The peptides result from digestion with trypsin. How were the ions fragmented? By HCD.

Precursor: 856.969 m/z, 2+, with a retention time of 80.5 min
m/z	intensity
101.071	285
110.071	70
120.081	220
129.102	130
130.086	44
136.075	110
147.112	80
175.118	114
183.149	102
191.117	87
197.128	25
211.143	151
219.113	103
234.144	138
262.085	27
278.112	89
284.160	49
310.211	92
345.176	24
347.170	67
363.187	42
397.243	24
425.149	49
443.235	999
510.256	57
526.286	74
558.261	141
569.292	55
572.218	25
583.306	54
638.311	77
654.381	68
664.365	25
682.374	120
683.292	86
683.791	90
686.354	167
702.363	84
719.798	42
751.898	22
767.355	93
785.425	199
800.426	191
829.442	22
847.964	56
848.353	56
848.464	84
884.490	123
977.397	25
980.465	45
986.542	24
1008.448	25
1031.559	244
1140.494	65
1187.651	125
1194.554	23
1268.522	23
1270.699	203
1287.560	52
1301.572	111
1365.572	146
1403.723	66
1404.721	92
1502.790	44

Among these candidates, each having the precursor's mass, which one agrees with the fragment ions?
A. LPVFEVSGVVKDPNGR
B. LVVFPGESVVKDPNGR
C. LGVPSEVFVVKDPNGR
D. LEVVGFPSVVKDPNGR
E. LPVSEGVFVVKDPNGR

Answer E: LPVSEGVFVVKDPNGR. Ion types: b and y; matched: 15 for A, 9 for B, 12 for C, 9 for D and 21 for E.

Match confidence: almost certain
Explained peaks:
ion	m/z
imm F	120.081
y1	175.118
a2	183.149
int PV	197.128
b2	211.143
int PVS	284.160
b3	310.211
b4	397.243
y4	443.235
b5	526.286
y5	558.261
int PVSEGV	569.292
b6	583.306
a7	654.381
b7-H2O	664.365
b7	682.374
y6	686.354
y13^2	702.363
y14^2	751.898
y7	785.425
y15^2	800.426
b8	829.442
p-H2O^2	847.964
p-H2O^2 M+1	848.464
y8	884.490
y9	1031.559
y11	1187.651
b12	1270.699
y13	1403.723
y13 M+1	1404.721
y14	1502.790